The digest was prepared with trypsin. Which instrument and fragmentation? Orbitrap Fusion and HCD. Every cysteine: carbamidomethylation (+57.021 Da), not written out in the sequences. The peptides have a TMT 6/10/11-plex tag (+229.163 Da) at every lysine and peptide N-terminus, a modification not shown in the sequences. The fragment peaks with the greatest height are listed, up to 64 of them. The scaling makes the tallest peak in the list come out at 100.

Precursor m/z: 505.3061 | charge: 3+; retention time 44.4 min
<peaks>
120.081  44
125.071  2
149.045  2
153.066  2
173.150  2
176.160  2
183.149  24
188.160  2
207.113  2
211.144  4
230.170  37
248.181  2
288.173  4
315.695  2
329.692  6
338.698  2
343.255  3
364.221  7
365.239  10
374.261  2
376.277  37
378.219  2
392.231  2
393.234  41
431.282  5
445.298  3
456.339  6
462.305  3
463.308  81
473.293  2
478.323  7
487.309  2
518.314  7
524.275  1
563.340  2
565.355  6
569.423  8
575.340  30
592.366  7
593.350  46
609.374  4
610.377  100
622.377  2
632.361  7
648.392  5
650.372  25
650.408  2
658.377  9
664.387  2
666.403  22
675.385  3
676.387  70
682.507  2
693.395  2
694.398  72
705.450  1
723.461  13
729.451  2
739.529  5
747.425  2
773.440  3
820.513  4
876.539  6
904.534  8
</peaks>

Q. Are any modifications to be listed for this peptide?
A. Negative.

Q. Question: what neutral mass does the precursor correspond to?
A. 1512.896 Da; that is (m/z − 1.00728) times 3.

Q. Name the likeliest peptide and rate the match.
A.
* YLSTPIFSK (prob. 99%)

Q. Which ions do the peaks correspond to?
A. 120.081 = immonium F | 183.149 = int PI-CO | 211.144 = int PI | 230.170 = intact tag | 365.239 = a1 | 376.277 = y1 | 393.234 = b1 | 445.298 = y2-H2O | 463.308 = y2 | 478.323 = a2 | 565.355 = a3 | 575.340 = b3-H2O | 592.366 = y3-H2O | 593.350 = b3 | 610.377 = y3 | 666.403 = a4 | 676.387 = b4-H2O | 694.398 = b4 | 705.450 = y4-H2O | 723.461 = y4 | 773.440 = b5-H2O | 820.513 = y5 | 876.539 = a6 | 904.534 = b6